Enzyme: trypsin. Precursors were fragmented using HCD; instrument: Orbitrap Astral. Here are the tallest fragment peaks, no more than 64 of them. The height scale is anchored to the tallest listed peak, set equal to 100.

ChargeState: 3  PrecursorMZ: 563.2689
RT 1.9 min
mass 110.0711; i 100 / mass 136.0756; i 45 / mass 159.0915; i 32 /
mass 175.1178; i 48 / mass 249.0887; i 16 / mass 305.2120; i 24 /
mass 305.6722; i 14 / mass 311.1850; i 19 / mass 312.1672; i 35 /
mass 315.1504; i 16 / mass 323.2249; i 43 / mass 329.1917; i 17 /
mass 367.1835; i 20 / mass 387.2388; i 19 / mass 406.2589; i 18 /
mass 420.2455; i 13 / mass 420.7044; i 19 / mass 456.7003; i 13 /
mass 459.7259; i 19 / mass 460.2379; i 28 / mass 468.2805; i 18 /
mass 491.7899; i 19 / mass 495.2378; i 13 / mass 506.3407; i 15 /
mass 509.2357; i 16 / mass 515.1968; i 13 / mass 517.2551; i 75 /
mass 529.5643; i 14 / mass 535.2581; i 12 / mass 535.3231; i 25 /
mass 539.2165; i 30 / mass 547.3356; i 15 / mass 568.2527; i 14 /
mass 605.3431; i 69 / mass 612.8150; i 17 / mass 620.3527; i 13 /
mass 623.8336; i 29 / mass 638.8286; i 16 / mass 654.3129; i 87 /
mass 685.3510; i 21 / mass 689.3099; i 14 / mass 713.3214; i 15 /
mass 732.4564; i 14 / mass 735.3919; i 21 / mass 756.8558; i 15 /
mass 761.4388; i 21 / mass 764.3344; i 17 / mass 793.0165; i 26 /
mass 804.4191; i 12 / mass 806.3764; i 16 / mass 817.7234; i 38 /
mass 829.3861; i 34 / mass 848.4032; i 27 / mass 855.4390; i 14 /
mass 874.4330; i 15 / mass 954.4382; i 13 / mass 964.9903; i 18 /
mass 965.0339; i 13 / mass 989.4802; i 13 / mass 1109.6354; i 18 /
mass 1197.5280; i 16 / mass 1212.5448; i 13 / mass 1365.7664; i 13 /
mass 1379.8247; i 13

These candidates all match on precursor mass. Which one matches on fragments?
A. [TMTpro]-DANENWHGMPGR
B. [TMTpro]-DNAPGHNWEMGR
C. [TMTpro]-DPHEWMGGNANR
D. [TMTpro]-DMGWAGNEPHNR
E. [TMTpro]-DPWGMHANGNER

Chosen: A ([TMTpro]-DANENWHGMPGR).

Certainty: high, 99%
Annotation: {"y(1)": 175.1178, "y(3)": 329.1917, "y(4)": 460.2379, "y(5)": 517.2551, "y(6)": 654.3129, "y(7)++": 420.7044, "y(8)": 954.4382, "y(10)": 1197.5280, "b(1)": 420.2455, "b(5)": 848.4032, "y(3)-H2O": 311.1850, "y(3)-NH3": 312.1672, "H immonium": 110.0711, "W immonium": 159.0915, "cleaved tag": 305.2120}